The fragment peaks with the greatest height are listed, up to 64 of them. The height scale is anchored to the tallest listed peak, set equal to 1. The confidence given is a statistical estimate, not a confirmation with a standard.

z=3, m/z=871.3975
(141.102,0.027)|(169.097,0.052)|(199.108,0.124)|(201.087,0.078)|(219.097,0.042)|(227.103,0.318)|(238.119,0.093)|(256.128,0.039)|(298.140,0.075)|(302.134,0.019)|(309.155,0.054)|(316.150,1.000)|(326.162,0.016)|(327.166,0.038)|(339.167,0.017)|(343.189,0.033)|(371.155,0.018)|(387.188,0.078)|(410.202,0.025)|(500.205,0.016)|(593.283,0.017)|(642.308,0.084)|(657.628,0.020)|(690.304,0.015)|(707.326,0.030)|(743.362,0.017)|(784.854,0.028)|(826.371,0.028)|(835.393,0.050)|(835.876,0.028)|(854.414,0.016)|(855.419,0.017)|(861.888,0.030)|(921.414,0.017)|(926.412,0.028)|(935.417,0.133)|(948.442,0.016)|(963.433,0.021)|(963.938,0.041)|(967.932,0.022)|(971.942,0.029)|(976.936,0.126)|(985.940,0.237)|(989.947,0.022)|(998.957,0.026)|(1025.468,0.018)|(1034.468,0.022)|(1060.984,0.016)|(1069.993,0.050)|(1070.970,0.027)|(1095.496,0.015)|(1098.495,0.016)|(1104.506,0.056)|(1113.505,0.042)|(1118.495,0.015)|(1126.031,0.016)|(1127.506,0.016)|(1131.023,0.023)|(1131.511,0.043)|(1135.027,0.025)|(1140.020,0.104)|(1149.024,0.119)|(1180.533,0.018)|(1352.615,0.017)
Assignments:
  316.150 y3+
  227.103 int. PE
  985.940 b17++
  935.417 b16++
  976.936 b17-H2O++
  199.108 int. TP
  1149.024 b21++
  1140.020 b21-H2O++
  238.119 int. PAS-H2O
  642.308 y7+
  387.188 y4+
  201.087 y2-H2O+
  298.140 y3-H2O+
  1104.506 b20-H2O++
  169.097 int. PA
  1069.993 b19++
  1113.505 b20++
  219.097 y2+
  256.128 int. PAS
  327.166 int. PASA
  343.189 b2+
  707.326 b5+
  861.888 b15-H2O++
  926.412 b16-H2O++
  826.371 b14-H2O++
  784.854 b13++
  141.102 int. PA-CO
  1034.468 b18++
  302.134 int. ETA
  1025.468 b18-H2O++
  1180.533 b9+
  1352.615 b11+
  743.362 y8+
  593.283 b4+
  326.162 b2-NH3+
  1060.984 b19-H2O++
  690.304 b5-NH3+
Rank 1: WRYSNKSEETASETAETPASAPEA (99%)
PTMs: none; Precursor mass error: +1.2 ppm; Share of listed intensity explained: 83%; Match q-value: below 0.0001; Protein: Small ribosomal subunit protein bS21 (rpsU, B2UNE2); Organism: Akkermansia muciniphila; Neutral mass: 2611.171 Da; Order not fixed by the main ion series: W1-R2, Y3-S4, K6-E9, T10-A11, S12-E13, T14-E16, E23-A24

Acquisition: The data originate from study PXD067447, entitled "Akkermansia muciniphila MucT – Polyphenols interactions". The sample was obtained from Akkermansia muciniphila ATCC BAA-835. The sample: strain: MucT (ATCC BAA-835); material: cells; medium: basal medium; treatment: vehicle control; time: 21 h. Cleaved with trypsin. Instrument: Orbitrap Exploris 480, HCD.